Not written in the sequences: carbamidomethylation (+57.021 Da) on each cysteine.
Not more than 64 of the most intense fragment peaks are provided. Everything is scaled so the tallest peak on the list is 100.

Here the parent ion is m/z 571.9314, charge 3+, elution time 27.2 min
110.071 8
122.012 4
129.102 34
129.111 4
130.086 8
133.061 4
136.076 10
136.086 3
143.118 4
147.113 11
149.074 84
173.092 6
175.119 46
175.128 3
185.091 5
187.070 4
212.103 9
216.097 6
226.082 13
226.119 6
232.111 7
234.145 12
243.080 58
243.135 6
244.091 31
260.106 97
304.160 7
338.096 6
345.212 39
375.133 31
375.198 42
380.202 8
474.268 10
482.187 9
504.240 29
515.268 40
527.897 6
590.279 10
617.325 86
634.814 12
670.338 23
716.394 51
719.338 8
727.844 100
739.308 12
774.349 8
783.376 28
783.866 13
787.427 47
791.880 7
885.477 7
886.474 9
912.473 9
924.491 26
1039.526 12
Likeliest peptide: MQDATQDHAVLEAER (99%)
Formula: C69H112N22O27S
Precursor error: -3.7 ppm
Share of listed intensity explained: 64%
From protein: Cingulin (CGN, Q9P2M7)
Location: 533-547
Species: Homo sapiens
Order not shown by the fragments: T5-Q6
Matched peaks:
immonium H 110.071
internal AT 173.092
y1 175.119
internal DA 187.070
internal QD-CO 216.097
a2 232.111
b2-NH3 243.080
internal LE 243.135
internal QD 244.091
b2 260.106
y2 304.160
b3 375.133
y3 375.198
y4 504.240
y5 617.325
y11++ 634.814
y12++ 670.338
y6 716.394
y13-NH3++ 719.338
y13++ 727.844
y7 787.427
y14++ 791.880
y8 924.491
y9 1039.526

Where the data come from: Sample source (organism): Homo sapiens. The technique used to fragment the peptides was HCD.